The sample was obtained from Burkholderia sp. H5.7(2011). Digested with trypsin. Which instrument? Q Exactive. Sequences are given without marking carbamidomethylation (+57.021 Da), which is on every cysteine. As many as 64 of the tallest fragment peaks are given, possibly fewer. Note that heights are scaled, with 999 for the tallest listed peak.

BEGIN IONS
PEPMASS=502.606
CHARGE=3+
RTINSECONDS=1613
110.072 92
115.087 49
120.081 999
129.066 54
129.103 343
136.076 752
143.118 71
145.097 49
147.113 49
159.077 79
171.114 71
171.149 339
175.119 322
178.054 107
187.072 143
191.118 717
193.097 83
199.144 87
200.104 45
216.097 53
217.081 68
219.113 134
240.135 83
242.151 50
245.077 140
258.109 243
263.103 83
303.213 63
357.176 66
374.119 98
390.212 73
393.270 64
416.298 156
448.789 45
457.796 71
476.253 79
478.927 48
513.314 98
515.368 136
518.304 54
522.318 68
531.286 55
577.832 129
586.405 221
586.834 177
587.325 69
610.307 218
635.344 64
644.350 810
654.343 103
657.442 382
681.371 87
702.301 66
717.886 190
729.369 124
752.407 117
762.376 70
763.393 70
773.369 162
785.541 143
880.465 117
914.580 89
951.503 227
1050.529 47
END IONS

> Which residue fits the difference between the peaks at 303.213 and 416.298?
The gap is 113.085, which matches leucine or isoleucine (L/I), residue mass 113.084.

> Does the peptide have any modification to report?
No, nothing to report.

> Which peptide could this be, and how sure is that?
AFDEEEKAAVLKR
Match probability: 99%

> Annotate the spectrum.
Imm-F 120.081
int AV-CO 143.118
int AV 171.114
y1 175.119
a2 191.118
int DE-CO 217.081
b2 219.113
int AAV 242.151
int DE 245.077
int FD 263.103
y2 303.213
int DEE 374.119
y7^2 393.270
y3 416.298
y8-H2O^2 448.789
y8^2 457.796
y12^3 478.927
y9-H2O^2 513.314
y4 515.368
y9^2 522.318
y10-H2O^2 577.832
y5 586.405
y10^2 586.834
y11-H2O^2 635.344
y11^2 644.350
y6 657.442
y12^2 717.886
y7 785.541
y8 914.580